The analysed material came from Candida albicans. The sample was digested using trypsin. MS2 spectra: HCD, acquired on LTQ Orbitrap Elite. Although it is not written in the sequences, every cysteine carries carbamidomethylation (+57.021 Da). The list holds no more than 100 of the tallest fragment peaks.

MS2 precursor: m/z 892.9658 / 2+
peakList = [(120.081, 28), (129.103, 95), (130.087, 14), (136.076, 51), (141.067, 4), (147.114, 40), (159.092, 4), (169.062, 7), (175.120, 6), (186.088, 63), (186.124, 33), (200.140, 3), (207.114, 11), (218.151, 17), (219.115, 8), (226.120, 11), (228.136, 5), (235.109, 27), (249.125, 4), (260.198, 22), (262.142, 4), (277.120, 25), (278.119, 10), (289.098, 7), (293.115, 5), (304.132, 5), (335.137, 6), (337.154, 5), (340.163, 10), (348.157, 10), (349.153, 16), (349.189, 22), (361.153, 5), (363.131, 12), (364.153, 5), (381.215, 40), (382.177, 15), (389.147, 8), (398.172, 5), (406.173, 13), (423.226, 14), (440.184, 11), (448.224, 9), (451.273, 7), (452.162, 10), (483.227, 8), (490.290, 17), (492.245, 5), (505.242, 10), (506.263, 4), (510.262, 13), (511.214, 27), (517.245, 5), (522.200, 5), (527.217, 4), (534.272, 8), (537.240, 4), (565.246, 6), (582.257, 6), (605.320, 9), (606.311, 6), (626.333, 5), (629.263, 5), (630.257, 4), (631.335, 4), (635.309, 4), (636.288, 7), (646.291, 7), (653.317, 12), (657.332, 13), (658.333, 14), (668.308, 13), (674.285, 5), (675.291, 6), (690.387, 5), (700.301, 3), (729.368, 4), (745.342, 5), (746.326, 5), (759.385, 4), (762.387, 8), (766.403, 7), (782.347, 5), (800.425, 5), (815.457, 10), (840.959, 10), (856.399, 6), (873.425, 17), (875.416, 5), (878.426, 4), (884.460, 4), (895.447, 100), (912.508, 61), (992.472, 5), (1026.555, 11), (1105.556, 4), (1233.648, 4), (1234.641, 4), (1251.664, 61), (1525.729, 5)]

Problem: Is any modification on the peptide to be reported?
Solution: Nope.

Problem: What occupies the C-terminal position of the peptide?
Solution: Residue: lysine (K).

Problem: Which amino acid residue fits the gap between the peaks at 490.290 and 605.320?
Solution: Measured gap 115.030 versus residue mass 115.027: a match to aspartate (D).

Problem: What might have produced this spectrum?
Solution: ANYGKPQNPPIDTEIK (confidence 0.99)

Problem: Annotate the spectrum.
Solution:
129.103	y1-H2O
130.087	y1-NH3
136.076	immonium Y
147.114	y1
169.062	b2-NH3
186.088	b2
260.198	y2
335.137	internal-NYG
340.163	internal-PQN
349.153	b3
349.189	internal-YGK
389.147	b4-NH3
406.173	b4
423.226	internal-PPID
490.290	y4
517.245	b5-NH3
534.272	b5
605.320	y5
626.333	y11²⁺
653.317	internal-PPIDTE
690.387	y12²⁺
759.385	b7
800.425	y14²⁺
815.457	y7
856.399	b8-NH3
873.425	b8
884.460	precursor-NH3²⁺
912.508	y8
1026.555	y9
1233.648	y11-H2O
1234.641	y11-NH3
1251.664	y11
1525.729	b14

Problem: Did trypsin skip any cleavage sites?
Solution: No, none.